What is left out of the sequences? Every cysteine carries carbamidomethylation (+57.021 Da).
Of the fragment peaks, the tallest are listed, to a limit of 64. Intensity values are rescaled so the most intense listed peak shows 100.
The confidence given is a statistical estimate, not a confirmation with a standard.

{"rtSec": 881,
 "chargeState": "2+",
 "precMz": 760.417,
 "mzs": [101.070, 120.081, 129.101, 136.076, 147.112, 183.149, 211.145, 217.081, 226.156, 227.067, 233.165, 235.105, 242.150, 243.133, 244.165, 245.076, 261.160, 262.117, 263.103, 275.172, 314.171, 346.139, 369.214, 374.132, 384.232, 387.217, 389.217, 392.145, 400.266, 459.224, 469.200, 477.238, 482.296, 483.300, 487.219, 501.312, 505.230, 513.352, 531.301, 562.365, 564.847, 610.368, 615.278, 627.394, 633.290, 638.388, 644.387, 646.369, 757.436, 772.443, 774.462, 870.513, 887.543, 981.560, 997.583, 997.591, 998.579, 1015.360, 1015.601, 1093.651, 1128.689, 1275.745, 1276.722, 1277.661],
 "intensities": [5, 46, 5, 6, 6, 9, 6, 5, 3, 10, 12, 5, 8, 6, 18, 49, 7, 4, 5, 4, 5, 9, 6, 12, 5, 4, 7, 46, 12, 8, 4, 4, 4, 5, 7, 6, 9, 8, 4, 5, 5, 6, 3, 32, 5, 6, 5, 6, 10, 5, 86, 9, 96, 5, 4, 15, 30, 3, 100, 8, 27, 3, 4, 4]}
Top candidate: EDFLQLFNLRPK [near certain]
Theoretical neutral mass: 1518.8195 Da
Backbone bonds with an ion: 10 of 11
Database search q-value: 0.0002
Measured neutral mass: 1518.819 Da
Marked peaks: 101.07 Imm-Q | 120.08 Imm-F | 129.10 y1-H2O | 147.11 y1 | 217.08 a2 | 226.16 y2-H2O | 227.07 b2-H2O | 233.17 int(FL-CO) | 235.11 int(DF-CO) | 242.15 int(LQ) | 244.17 y2 | 245.08 b2 | 261.16 int(FL) | 262.12 int(FN) | 263.10 int(DF) | 374.13 b3-H2O | 384.23 int(NLR) | 389.22 int(FLQ) | 392.15 b3 | 400.27 y3 | 477.24 a4 | 487.22 b4-H2O | 505.23 b4 | 513.35 y4 | 531.30 int(FNLR) | 564.85 y9^2 | 610.37 y5-NH3 | 615.28 b5-H2O | 627.39 y5 | 633.29 b5 | 638.39 y10^2 | 757.44 y6-NH3 | 774.46 y6 | 870.51 y7-NH3 | 887.54 y7 | 998.58 y8-NH3 | 1015.60 y8 | 1128.69 y9 | 1275.75 y10

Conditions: The proteins underwent trypsin digestion. Acquisition instrument: Orbitrap Fusion Lumos.